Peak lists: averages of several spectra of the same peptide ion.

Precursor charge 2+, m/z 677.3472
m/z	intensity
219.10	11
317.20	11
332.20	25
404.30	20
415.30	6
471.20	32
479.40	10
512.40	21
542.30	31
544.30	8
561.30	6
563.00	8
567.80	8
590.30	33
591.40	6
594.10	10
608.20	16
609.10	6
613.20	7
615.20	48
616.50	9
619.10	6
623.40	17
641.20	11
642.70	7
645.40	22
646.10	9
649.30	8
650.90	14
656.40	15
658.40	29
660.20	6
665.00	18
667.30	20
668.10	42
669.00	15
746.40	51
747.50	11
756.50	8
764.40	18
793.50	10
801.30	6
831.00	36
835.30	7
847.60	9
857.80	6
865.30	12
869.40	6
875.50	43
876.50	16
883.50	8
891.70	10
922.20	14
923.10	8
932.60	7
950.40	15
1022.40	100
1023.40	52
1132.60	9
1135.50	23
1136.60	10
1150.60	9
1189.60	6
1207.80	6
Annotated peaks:
* 219.10 = b(2)
* 317.20 = y(3)
* 332.20 = b(3)
* 404.30 = y(4)
* 479.40 = b(4)
* 590.30 = y(5)
* 591.40 = y(5) iso1
* 608.20 = b(5)
* 609.10 = b(5) iso1
* 668.10 = parent-H2O(2+)
* 746.40 = y(7)
* 747.50 = y(7) iso1
* 764.40 = b(7)
* 875.50 = y(8)
* 876.50 = y(8) iso1
* 932.60 = b(8)-H2O
* 950.40 = b(8)
* 1022.40 = y(9)
* 1023.40 = y(9) iso1
* 1132.60 = b(10)-H2O
* 1135.50 = y(10)
* 1136.60 = y(10) iso1
* 1150.60 = b(10)
* 1207.80 = b(11)
Leading candidate: M[+15.9949]ALFEGVWSIGK (99%)
Mods: oxidation on M1; Chemical formula: C63H96N14O17S; Monoisotopic mass: 1352.6799 Da; Share of listed intensity explained: 51%; Cleavages seen: 9 of 11; Protein: CRAL-TRIO domain-containing protein C365.01 (SPBC365.01, Q9UUC2); Location: 209-220

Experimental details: Organism: Schizosaccharomyces pombe. Fragmented by CID. The fragment scans are low resolution (about ±0.5 m/z).